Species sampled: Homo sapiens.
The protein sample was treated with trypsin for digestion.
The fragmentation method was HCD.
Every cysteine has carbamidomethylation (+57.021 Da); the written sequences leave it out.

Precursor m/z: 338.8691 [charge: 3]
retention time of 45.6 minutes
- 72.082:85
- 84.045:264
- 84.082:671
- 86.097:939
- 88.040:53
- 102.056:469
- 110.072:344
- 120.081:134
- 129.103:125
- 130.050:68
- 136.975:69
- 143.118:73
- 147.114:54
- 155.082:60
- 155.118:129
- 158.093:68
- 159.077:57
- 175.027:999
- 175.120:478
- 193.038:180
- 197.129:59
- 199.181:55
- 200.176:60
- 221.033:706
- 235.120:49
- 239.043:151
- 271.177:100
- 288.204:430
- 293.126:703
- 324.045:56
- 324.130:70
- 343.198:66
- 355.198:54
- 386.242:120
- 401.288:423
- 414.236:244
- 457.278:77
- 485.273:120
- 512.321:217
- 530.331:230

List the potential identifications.
KVDAAELLR
Estimated probability: 99%

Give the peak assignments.
175.120 [y1+], 288.204 [y2+], 401.288 [y3+], 530.331 [y4+], 343.198 [b3+], 414.236 [b4+], 485.273 [b5+], 158.093 [y1-NH3+], 271.177 [y2-NH3+], 512.321 [y4-H2O+], 355.198 [b7-H2O++], 200.176 [a2+], 386.242 [a4+], 457.278 [a5+], 72.082 [imm V], 84.045 [imm E-H2O], 84.082 [imm K-NH3], 86.097 [imm L/I], 88.040 [imm D], 102.056 [imm E]